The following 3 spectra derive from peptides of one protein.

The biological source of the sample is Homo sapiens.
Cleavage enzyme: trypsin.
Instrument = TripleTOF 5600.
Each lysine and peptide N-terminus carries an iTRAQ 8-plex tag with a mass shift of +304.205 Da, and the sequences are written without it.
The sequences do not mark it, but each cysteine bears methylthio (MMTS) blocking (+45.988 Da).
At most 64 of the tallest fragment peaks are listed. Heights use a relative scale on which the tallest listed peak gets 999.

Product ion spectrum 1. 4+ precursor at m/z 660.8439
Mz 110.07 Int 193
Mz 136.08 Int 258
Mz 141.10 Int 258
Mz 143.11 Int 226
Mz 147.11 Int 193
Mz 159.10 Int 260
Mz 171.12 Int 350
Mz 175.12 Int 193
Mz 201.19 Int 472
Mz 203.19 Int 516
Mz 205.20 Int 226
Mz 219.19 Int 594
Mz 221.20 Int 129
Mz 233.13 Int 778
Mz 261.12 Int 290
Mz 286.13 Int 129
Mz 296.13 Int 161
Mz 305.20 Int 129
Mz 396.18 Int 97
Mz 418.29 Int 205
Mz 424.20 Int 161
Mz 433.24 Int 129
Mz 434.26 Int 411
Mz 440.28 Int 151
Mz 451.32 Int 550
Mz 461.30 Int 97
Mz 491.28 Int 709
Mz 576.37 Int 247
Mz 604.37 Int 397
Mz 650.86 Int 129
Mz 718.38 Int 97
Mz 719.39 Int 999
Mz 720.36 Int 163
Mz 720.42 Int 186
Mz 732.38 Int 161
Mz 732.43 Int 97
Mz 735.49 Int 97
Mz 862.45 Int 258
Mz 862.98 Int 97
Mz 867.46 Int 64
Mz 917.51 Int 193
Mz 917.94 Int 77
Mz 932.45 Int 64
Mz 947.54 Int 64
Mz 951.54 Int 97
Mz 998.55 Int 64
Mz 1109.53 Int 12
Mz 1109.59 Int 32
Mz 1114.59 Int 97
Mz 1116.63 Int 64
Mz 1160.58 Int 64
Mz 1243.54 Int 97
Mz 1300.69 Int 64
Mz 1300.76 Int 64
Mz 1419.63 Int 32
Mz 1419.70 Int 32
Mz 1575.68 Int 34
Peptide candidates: {"EGIDPTPYYWYTDQRK": 0.99}
Assignments:
- 434.26: b(1)
- 451.32: y(1)
- 491.28: b(2)
- 576.37: a(3)
- 604.37: b(3)
- 650.86: y(7) 2+
- 719.39: b(4)
- 732.38: y(8) 2+
- 735.49: y(3)
- 862.45: y(10) 2+
- 951.54: y(5)
- 1300.69: y(7)

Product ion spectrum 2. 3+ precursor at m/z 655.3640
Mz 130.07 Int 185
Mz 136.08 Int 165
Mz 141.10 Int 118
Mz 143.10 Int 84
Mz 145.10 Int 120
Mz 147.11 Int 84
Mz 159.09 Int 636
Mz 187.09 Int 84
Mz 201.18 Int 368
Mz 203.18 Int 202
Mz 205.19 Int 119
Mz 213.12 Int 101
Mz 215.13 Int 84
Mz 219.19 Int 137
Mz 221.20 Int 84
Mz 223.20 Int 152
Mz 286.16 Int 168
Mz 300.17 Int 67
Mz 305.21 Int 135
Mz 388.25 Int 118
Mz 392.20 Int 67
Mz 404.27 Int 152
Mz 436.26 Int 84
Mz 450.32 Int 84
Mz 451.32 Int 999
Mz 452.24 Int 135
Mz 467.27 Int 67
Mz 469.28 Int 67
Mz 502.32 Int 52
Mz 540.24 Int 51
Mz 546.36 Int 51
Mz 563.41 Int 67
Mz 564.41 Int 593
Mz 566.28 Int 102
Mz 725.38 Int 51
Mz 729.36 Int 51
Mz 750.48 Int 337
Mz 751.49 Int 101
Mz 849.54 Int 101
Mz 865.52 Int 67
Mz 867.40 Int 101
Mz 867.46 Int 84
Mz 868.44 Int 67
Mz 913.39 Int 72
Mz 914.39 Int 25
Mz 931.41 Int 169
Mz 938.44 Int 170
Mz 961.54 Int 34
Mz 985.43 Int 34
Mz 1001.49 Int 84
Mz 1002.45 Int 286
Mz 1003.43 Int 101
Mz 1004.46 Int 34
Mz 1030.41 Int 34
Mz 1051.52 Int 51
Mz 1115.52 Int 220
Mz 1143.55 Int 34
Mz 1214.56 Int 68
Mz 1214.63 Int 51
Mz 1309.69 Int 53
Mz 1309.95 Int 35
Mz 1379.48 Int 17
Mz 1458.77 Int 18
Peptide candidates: {"M[Oxidation]NYSDAIVWLK": 0.99}
Assignments:
- 136.08: imm(Y)
- 159.09: imm(W)
- 300.17: int(WL)
- 305.21: tag ion
- 451.32: y(1)
- 452.24: b(1)
- 564.41: y(2)
- 566.28: b(2)
- 729.36: b(3)
- 750.48: y(3)
- 849.54: y(4)
- 913.39: b(5)-H2O
- 914.39: b(5)-NH3
- 931.41: b(5)
- 938.44: b(6)-CH4SO
- 985.43: b(6)-NH3
- 1002.45: b(6)
- 1115.52: b(7)

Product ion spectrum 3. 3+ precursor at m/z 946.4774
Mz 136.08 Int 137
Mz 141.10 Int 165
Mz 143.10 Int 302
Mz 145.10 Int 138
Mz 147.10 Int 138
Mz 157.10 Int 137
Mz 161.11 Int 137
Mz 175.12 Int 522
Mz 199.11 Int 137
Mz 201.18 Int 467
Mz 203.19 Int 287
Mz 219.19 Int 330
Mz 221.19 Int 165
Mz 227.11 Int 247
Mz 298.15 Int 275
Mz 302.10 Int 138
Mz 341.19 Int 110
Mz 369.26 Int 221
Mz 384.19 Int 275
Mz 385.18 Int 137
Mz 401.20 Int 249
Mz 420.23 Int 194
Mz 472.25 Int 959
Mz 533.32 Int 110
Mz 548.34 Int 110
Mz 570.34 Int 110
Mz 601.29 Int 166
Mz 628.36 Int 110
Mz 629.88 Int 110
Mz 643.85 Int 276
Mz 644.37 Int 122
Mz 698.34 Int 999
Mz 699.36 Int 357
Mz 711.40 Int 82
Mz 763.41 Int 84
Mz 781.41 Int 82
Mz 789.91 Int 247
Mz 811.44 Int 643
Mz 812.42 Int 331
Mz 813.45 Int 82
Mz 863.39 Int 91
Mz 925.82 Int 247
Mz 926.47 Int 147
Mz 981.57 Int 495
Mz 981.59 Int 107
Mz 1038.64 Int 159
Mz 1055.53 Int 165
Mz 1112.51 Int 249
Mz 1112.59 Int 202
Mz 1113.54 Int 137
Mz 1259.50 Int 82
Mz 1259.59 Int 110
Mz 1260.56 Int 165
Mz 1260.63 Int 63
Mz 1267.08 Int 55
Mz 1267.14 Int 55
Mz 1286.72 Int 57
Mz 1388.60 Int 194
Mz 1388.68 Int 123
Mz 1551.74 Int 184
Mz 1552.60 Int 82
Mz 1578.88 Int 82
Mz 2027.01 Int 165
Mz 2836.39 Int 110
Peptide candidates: {"KEDGTFYEFGEDIPEAPER": 0.99}
Assignments:
- 136.08: imm(Y)
- 175.12: y(1)
- 302.10: int(EDG)
- 369.26: b(1) 2+
- 384.19: y(3)-NH3
- 472.25: y(4)
- 601.29: y(5)
- 698.34: y(6)
- 781.41: b(8)-NH3 2+
- 789.91: b(8) 2+
- 811.44: y(7)
- 926.47: y(8)
- 981.59: b(3)
- 1112.51: y(10)
- 1259.59: y(11)
- 1286.72: b(6)
- 2027.01: b(12)

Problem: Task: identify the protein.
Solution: Asparagine--tRNA ligase, cytoplasmic (NARS1, O43776).

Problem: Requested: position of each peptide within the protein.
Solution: MNYSDAIVWLK (391-401), KEDGTFYEFGEDIPEAPER (407-425), EGIDPTPYYWYTDQRK (492-507).

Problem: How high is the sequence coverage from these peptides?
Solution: The protein has 548 residues and they cover 46 of them (8%).